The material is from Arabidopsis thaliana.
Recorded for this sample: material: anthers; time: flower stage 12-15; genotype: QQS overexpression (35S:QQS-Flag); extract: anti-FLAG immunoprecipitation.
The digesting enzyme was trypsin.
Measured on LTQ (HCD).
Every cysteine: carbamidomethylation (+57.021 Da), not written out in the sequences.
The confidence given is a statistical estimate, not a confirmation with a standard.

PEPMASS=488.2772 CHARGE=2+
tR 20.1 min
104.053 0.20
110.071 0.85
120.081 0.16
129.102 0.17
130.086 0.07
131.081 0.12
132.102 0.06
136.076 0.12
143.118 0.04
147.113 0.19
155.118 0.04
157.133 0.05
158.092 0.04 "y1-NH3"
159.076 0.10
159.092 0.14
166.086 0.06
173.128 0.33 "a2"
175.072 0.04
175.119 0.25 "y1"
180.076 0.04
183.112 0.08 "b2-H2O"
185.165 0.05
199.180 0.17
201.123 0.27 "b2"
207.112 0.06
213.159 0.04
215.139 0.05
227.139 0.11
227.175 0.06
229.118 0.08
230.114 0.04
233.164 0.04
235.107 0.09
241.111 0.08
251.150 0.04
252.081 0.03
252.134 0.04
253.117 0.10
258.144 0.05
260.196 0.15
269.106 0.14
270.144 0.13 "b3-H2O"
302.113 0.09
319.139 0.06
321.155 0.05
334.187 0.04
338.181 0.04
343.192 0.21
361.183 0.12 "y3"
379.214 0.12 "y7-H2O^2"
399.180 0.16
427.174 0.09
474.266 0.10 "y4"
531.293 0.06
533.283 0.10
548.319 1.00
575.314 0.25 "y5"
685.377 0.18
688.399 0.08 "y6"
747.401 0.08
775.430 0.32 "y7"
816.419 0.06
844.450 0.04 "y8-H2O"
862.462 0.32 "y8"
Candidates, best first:
#1 ISSLTIGER, probability 0.99
PTMs: none | Chemical formula: C41H74N12O15 | Error: +0.2 ppm | Bonds covered: 7 of 8 | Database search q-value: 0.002 | Neutral mass: 974.540 Da